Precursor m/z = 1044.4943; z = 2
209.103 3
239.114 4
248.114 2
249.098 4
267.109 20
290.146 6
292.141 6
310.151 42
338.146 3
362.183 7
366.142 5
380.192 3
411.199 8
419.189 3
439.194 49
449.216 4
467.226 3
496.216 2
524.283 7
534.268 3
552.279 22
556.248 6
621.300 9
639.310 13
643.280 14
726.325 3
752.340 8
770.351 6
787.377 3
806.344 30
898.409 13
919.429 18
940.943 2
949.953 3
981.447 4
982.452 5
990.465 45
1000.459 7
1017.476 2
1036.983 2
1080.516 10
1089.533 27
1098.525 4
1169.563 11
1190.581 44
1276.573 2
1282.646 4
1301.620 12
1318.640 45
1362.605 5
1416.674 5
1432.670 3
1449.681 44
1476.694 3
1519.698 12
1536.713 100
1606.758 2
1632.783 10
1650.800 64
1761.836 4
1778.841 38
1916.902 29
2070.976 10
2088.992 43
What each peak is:
290.146 y2 +DR
419.189 y3 +E
556.248 y4 +H
643.280 y5 +S
806.344 y6 +Y
919.429 y7 +I
990.465 y8 +A
1089.533 y9 +V
1190.581 y10 +T
1318.640 y11 +Q
1449.681 y12 +M
1536.713 y13 +S
1778.841 y15 +EL
310.151 b3 +TAH
439.194 b4 +E
552.279 b5 +L
639.310 b6 +S
770.351 b7 +M
898.409 b8 +Q
1098.525 b10 +TV
1169.563 b11 +A
1282.646 b12 +I
1301.620 y11-NH3
1519.698 y13-NH3
1632.783 y14-NH3
292.141 b3-H2O
534.268 b5-H2O
621.300 b6-H2O
752.340 b7-H2O
981.447 b9-H2O
1080.516 b10-H2O
411.199 a4
524.283 a5
209.103 internal-AH
239.114 internal-HE-CO
249.098 internal-HE-H2O
267.109 internal-HE
338.146 internal-AHE
362.183 internal-HEL-H2O
380.192 internal-HEL
467.226 internal-HELS
982.452 b9-H2O isotope
Match: TAHELSMQTVAIYSHEDR - 0.99
PTMs: none; Molecular formula: C88H138N26O31S; Monoisotopic mass: 2086.9742 Da; Matched intensity: 78%; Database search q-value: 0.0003; Protein's organism: Saccharomyces cerevisiae; Precursor neutral mass: 2086.974 Da

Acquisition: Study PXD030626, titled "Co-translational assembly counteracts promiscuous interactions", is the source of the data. Species sampled: Saccharomyces cerevisiae. The sample: material: affinity pull-down eluate. Cleaved with trypsin. The measurements were made on Orbitrap Fusion Lumos. Fragment m/z values are singly charged equivalents where a charge could be assigned, and as recorded otherwise.